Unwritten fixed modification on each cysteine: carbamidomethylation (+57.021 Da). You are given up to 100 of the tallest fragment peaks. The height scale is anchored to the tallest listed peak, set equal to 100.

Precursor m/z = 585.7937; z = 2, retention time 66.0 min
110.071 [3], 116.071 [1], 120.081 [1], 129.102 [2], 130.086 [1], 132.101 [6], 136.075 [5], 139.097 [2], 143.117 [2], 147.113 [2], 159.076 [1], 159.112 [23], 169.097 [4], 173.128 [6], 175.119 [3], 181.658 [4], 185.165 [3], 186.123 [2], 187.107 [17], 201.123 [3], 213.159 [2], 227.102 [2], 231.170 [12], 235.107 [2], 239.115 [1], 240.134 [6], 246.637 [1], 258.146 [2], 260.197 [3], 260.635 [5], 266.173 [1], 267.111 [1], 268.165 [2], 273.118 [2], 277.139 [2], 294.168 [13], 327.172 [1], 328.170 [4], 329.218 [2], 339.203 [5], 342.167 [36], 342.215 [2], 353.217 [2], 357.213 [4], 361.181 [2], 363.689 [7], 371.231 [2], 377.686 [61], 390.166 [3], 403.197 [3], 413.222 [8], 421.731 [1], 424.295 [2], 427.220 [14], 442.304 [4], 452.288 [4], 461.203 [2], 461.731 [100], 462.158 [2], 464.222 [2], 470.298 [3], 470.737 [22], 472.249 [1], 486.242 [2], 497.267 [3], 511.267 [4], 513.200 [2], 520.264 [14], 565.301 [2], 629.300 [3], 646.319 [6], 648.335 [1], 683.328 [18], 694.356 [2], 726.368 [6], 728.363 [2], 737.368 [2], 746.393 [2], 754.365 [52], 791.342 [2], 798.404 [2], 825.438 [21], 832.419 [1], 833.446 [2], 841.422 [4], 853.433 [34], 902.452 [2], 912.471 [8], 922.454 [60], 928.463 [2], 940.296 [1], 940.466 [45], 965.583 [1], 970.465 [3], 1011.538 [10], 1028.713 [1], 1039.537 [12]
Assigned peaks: y1 at 175.119, y5 at 694.356, y6 at 841.422, y7 at 970.465, b2 at 201.123, a2 at 173.128, imm F at 120.081
First choice: SLEFEDKFR, probability 90%
Molecular formula: C53H79N13O17 | Monoisotopic mass: 1169.5717 Da | Mass error: +1.0 ppm | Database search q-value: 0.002 | Source protein: Mycoketide-CoA synthase (pks12, I6XD69) | Protein's organism: Mycobacterium tuberculosis | Measured neutral mass: 1169.573 Da

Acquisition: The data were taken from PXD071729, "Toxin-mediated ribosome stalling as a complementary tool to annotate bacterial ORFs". Sample organism: Mycobacterium tuberculosis H37Rv. Protease used: trypsin. Analysis was carried out on Orbitrap Eclipse.